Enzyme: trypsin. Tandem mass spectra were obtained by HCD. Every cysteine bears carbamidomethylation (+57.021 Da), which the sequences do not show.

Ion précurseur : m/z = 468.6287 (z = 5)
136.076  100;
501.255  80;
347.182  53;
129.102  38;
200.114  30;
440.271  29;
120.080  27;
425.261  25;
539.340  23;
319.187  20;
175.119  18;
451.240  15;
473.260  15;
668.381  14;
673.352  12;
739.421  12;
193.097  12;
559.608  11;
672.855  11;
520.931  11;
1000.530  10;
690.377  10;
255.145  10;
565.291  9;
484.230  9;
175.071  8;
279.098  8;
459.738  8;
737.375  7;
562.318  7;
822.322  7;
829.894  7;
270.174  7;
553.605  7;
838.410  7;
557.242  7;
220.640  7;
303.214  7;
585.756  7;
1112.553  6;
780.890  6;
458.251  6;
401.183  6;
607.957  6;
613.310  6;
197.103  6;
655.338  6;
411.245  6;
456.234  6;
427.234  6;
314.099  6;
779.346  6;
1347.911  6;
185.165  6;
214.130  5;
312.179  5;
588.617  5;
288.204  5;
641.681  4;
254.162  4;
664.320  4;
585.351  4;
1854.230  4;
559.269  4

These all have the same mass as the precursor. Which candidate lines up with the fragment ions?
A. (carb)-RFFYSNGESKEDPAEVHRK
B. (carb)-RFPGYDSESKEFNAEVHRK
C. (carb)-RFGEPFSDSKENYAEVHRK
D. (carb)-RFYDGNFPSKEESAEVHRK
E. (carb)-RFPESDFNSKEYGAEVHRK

(carb)-RFPGYDSESKEFNAEVHRK, labeled B. In terms of matched b and y ions, the counts are 9 for A, 21 for B, 9 for C, 9 for D and 9 for E.

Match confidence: secure
Peak assignments: 303.214: y2; 440.271: y3; 220.640: y3++; 539.340: y4; 270.174: y4++; 668.381: y5; 739.421: y6; 427.234: y7++; 1000.530: y8; 565.291: y9++; 672.855: y11++; 737.375: y12++; 780.890: y13++; 520.931: y13+++; 838.410: y14++; 559.269: y14+++; 200.114: b1; 347.182: b2; 501.255: b4; 664.320: b5; 779.346: b6; 129.102: y1-H2O; 1112.553: y9-NH3; 829.894: y14-NH3++; 484.230: b4-NH3; 319.187: a2; 473.260: a4; 279.098: internal YD; 120.080: imm(F); 136.076: imm(Y); 673.352: y11++ iso1